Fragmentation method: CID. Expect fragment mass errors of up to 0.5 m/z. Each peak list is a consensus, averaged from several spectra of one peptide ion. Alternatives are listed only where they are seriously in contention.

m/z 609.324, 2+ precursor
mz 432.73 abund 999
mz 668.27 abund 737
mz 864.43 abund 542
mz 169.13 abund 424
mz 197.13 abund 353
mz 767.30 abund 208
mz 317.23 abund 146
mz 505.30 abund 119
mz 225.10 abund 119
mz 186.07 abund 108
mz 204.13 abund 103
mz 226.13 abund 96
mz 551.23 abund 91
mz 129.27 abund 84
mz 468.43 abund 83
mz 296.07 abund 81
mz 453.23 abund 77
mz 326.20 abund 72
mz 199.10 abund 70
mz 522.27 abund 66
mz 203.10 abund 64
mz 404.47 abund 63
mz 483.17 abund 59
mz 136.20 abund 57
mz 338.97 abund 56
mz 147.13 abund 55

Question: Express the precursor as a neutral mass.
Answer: The m/z less the proton mass (1.00728), all multiplied by 2, is 1216.633 Da.

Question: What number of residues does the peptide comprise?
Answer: 11 residues long.

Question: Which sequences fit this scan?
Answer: Q(pyro)LEPVYTSLGK
Match confidence: 99%

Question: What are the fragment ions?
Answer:
147.13: y1
204.13: y2
317.23: y3
505.30: y5
668.27: y6
767.30: y7
864.43: y8
432.73: y8^2
225.10: b2
186.07: y2-18
197.13: a2
326.20: a3
522.27: a5
136.20: imm Y

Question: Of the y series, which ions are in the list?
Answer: y1, y2, y3, y5, y6, y7 and y8.

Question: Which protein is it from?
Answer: Protein disulfide-isomerase A4 (Pdia4, P38659), residues 558 to 568.

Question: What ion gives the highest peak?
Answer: At m/z 432.73 the ion is y8^2, which denotes the last 8 residues (PVYTSLGK), charge 2+.

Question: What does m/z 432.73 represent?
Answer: It is y8^2 at m/z 432.73: the last 8 residues (PVYTSLGK), charge 2+.